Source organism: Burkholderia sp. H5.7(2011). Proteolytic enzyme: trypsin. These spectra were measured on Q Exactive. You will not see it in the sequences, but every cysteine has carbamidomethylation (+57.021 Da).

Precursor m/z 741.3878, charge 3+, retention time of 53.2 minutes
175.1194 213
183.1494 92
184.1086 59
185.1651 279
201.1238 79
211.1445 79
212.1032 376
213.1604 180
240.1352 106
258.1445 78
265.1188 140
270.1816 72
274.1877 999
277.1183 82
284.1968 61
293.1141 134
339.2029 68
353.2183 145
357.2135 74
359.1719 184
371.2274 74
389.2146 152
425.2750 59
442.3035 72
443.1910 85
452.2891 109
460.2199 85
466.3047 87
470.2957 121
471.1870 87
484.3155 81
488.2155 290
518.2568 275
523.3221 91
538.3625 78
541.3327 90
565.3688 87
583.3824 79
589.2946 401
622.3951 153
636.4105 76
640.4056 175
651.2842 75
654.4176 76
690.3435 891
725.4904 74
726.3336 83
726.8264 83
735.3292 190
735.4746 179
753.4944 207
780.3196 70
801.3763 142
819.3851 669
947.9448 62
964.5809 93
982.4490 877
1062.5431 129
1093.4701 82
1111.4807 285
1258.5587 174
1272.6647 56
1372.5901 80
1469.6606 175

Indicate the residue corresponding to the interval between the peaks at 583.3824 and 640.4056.
Delta = 57.0232; match: glycine (G) (residue mass 57.0215).

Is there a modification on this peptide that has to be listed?
No, none.

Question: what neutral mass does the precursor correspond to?
2221.142 Da. Working: subtract the proton mass 1.00728 from the m/z, then multiply by 3.

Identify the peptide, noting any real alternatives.
VLGSLLGLPNFEYETADEVR
Probability: 0.95

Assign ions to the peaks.
175.1194 -> y1; 274.1877 -> y2; 518.2568 -> y4; 589.2946 -> y5; 690.3435 -> y6; 819.3851 -> y7; 982.4490 -> y8; 1111.4807 -> y9; 1258.5587 -> y10; 1372.5901 -> y11; 1469.6606 -> y12; 735.3292 -> y12²⁺; 213.1604 -> b2; 270.1816 -> b3; 357.2135 -> b4; 470.2957 -> b5; 583.3824 -> b6; 640.4056 -> b7; 753.4944 -> b8; 964.5809 -> b10; 801.3763 -> y7-H2O; 1093.4701 -> y9-H2O; 726.3336 -> y12-H2O²⁺; 726.8264 -> y12-NH3²⁺; 339.2029 -> b4-H2O; 452.2891 -> b5-H2O; 565.3688 -> b6-H2O; 622.3951 -> b7-H2O; 735.4746 -> b8-H2O; 185.1651 -> a2; 442.3035 -> a5; 725.4904 -> a8; 183.1494 -> int(LP-CO); 184.1086 -> int(PN-CO); 201.1238 -> int(SL); 211.1445 -> int(LP); 212.1032 -> int(PN); 240.1352 -> int(LGS-H2O); 258.1445 -> int(LGS); 265.1188 -> int(EY-CO); 277.1183 -> int(FE); 284.1968 -> int(LLG); 293.1141 -> int(EY); 359.1719 -> int(PNF); 371.2274 -> int(LGSL); 488.2155 -> int(PNFE); 780.3196 -> int(PNFEYE)

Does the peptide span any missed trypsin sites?
Zero missed sites.

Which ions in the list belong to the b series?
b2, b3, b4, b5, b6, b7, b8 and b10.

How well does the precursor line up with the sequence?
A theoretical m/z of 741.3828 puts the error at +6.7 ppm.

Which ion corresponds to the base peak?
The ion observed at m/z 274.1877 is y2. It represents the last 2 residues (VR), charge 1+.